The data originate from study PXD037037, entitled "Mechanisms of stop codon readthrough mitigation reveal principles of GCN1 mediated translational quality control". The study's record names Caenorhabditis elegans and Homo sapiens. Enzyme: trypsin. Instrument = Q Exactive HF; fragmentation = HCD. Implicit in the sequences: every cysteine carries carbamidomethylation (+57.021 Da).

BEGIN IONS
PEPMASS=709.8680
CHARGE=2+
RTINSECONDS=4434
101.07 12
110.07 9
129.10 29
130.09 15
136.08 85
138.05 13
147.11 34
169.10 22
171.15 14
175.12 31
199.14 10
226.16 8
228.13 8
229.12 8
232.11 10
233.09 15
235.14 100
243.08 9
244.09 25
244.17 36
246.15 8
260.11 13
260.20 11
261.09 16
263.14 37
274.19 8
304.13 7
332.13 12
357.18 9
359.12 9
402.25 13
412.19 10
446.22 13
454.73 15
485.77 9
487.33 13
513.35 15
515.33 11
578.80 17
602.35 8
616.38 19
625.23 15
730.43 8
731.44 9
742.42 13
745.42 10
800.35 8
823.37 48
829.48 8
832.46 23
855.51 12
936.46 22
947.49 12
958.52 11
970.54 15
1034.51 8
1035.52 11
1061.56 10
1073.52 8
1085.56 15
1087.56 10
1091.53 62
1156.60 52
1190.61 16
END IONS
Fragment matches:
y1 +K	147.11
y2 +P	244.17
y4 +RL	513.35
y6 +ND	742.42
y7 +L	855.51
y8 +D	970.54
y8^2+	485.77
y9 +D	1085.56
y10 +A	1156.60
y10^2+	578.80
b2 +YV	263.14
y1-H2O	129.10
y1-NH3	130.09
y2-H2O	226.16
a2	235.14
Y immonium	136.08
Sequence: YVADDLNDRLPK (99%)
Modified residues: none | Chemical formula: C62H99N17O21 | Calculated monoisotopic mass: 1417.7201 Da | Mass error: +0.9 ppm | Explained intensity: 42% | Protein match: UDP-glucuronosyltransferase (ugt-62, Q21603) | Residues the ladder does not order: Y1-V2, N7-D8, R9-L10